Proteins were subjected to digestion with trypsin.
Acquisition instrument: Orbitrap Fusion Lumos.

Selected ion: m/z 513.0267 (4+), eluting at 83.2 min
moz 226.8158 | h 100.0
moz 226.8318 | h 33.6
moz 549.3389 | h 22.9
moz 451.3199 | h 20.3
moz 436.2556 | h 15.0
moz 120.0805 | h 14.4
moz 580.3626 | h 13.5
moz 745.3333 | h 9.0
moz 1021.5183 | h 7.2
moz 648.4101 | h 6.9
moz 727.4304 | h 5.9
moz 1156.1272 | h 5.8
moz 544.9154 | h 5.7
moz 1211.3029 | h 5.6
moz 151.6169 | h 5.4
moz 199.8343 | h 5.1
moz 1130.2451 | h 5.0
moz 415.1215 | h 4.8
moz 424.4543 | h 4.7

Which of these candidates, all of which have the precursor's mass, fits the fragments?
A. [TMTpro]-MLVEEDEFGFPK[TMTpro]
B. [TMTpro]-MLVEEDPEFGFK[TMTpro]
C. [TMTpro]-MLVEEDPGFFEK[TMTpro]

Option C: [TMTpro]-MLVEEDPGFFEK[TMTpro].

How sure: secure
Peaks accounted for: 120.0805 [imm F], 436.2556 [b1], 451.3199 [y1], 549.3389 [b2], 580.3626 [y2], 648.4101 [b3], 727.4304 [y3], 1021.5183 [b6]